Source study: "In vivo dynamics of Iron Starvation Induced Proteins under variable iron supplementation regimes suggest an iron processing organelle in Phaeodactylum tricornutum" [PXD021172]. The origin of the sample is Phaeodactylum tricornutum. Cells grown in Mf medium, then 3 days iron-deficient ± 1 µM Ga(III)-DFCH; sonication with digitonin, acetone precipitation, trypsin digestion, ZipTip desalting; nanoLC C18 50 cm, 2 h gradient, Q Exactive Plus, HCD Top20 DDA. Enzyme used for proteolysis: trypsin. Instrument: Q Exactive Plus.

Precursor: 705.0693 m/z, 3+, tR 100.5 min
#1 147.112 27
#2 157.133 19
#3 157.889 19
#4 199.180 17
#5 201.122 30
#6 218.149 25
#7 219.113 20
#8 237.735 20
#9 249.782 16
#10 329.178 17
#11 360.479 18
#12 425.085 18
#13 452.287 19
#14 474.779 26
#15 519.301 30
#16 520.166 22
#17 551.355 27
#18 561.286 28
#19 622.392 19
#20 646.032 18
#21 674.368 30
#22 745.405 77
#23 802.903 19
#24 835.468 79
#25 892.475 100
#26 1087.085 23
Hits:
1. VPAALVAGSSLAALFALVDEAK (high, 90%)
Modifications: none; Molecular formula: C97H161N23O29; Calculated monoisotopic mass: 2112.1831 Da; Error: +1.4 ppm; Share of listed intensity explained: 65%; Bonds covered: 9 of 21; Organism: Phaeodactylum tricornutum; Order taken from the database: V1-L5, G8-L14, V18-E20
Peak identities: 147.11 y1, 201.12 y2-NH3, 218.15 y2, 219.11 FA internal, 329.18 y3-H2O, 452.29 b5, 551.36 b6, 561.29 y5, 622.39 b7, 674.37 y6, 745.41 y7, 835.47 b10-H2O, 892.48 y8